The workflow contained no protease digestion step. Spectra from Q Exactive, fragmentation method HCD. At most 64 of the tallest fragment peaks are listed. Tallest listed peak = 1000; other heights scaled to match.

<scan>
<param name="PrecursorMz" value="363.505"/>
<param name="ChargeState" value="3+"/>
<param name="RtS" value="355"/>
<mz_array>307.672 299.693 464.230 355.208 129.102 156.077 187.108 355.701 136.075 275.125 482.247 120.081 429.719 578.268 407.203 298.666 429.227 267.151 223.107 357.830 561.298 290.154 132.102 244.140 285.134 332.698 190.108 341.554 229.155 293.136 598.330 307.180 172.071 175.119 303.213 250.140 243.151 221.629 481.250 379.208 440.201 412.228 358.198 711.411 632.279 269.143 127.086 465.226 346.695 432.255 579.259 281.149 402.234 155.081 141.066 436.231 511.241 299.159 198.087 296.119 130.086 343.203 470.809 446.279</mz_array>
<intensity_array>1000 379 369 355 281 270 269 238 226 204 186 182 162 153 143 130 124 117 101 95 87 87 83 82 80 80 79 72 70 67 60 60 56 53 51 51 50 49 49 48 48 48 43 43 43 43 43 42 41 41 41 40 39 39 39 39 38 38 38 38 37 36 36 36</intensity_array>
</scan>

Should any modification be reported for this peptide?
No, none.

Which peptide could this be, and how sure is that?
RSYGNAFHH
How sure: 0.99
Alternatives: n/a

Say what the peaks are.
120.081: imm(F), 136.075: imm(Y), 156.077: y1, 244.140: b2, 275.125: y2-H2O, 293.136: y2, 357.830: precursor-NH3 3+, 379.208: a3, 407.203: b3, 440.201: y3, 511.241: y4, 578.268: b5, 632.279: b6-NH3

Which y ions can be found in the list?
y1, y2, y3 and y4.